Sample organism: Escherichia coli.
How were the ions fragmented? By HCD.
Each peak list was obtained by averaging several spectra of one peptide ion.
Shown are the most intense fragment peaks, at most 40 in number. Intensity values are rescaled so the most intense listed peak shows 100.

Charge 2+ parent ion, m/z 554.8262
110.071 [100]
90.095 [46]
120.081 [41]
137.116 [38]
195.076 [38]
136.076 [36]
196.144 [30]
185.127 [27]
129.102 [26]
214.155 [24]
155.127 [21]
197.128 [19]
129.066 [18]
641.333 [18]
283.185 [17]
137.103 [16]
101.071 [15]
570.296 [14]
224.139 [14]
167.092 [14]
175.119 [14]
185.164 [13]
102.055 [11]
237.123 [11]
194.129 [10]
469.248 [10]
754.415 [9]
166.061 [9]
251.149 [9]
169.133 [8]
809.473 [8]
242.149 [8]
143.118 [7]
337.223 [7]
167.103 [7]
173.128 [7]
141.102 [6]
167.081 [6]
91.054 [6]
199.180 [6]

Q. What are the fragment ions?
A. a1 at 101.071 | immonium E at 102.055 | y1-H2O at 137.116 | y1 at 155.127 | a2 at 214.155 | b2-H2O at 224.139 | b2 at 242.149 | y3 at 283.185 | b3-H2O at 337.223 | y5 at 469.248 | y6 at 570.296 | y7 at 641.333 | y8 at 754.415

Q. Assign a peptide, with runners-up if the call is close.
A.
1. QIIIATGEGAK(+8) | very high

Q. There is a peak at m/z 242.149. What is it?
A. m/z: 242.149 | Ion: b2 | Description: the first 2 residues (QI), charge 1+